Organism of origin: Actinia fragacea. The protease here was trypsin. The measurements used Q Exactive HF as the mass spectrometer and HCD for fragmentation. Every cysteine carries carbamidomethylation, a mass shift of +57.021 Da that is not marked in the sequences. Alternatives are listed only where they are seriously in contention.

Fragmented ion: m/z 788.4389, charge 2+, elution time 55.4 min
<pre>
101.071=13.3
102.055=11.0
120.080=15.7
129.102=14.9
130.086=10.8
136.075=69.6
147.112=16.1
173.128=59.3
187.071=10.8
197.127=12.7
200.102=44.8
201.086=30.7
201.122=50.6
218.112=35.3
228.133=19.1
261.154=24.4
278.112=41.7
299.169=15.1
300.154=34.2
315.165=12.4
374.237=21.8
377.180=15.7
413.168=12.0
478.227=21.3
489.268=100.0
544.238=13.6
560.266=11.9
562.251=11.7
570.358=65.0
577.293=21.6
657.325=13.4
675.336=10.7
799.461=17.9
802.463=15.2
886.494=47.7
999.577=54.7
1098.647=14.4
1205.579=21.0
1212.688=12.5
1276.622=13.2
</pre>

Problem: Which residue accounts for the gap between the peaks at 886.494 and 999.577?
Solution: The separation is 113.083, consistent with leucine or isoleucine (L/I) at residue mass 113.084.

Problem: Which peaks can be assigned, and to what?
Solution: [(147.112, "y1"), (261.154, "y2"), (374.237, "y3"), (570.358, "y5"), (799.461, "y7"), (886.494, "y8"), (999.577, "y9"), (1098.647, "y10"), (1212.688, "y11"), (201.122, "b2"), (478.227, "b4"), (577.293, "b5"), (129.102, "y1-H2O"), (130.086, "y1-NH3"), (560.266, "b5-NH3"), (173.128, "a2"), (197.127, "internal PV"), (228.133, "internal LN"), (278.112, "internal YN"), (377.180, "internal YNV"), (101.071, "immonium Q"), (136.075, "immonium Y")]

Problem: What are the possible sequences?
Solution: SLYNVLSTQPVLNK, 0.99

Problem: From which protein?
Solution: Acid ceramidase (LOC116286612, A0A6P8H9A2, Actinia tenebrosa), residues 347 to 360.